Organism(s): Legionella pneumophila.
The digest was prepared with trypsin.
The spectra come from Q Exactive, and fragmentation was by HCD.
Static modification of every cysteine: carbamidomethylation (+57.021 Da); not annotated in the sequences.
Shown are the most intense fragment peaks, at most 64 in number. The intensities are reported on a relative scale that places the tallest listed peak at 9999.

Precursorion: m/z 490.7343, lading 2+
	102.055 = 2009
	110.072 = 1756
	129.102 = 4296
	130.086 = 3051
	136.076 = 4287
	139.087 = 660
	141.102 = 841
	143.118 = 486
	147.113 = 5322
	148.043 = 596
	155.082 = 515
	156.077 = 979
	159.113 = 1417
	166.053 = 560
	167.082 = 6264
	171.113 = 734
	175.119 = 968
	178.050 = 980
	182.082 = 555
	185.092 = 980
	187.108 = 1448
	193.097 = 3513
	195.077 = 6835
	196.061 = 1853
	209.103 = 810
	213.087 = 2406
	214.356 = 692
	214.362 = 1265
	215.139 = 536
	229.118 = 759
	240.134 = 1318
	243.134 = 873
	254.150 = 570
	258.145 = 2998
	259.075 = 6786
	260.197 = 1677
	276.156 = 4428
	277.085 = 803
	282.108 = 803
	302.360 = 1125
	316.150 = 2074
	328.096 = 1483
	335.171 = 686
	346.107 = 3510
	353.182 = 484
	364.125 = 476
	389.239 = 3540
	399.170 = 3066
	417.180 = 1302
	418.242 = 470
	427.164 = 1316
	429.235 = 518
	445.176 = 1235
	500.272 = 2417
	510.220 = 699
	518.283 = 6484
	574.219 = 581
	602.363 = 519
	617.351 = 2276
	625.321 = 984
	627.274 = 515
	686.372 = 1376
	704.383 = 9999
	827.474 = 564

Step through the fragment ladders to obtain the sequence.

Precursor m/z 490.7343 at 2+ works out to 979.454 Da neutral mass.

y-ion series, C-terminus onward, starting at 19.018 (water plus a proton):
y1 147.113: +128.095 = K
y2 276.156: +129.043 = E
y3 389.239: +113.083 = L/I
y4 518.283: +129.044 = E
y5 617.351: +99.068 = V
y6 704.383: +87.032 = S
From the final y ion to the whole peptide (MH+): 276.08 = a mass that would fit E + M(+15.99)

Putting the steps together: <gap 276.08>SVELEK. This is not a full sequence. Read L as L or I.

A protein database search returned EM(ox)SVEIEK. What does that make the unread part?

EM(ox) weighs 276.078, for the gap of 276.08.
Total: 979.453 Da calculated, 979.454 Da from the precursor.

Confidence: 0.99
Annotated peaks: 102.055 (a(1)), 129.102 (y(1)-H2O), 130.086 (y(1)-NH3), 147.113 (y(1)), 159.113 (int SV-CO), 187.108 (int SV), 213.087 (b(2)-CH4SO), 215.139 (int EI-CO), 229.118 (int VE), 243.134 (int EI), 258.145 (y(2)-H2O), 259.075 (b(2)-H2O), 276.156 (y(2)), 277.085 (b(2)), 316.150 (int SVE), 346.107 (b(3)-H2O), 389.239 (y(3)), 429.235 (int SVEI), 445.176 (b(4)-H2O), 500.272 (y(4)-H2O), 518.283 (y(4)), 574.219 (b(5)-H2O), 617.351 (y(5)), 686.372 (y(6)-H2O), 704.383 (y(6))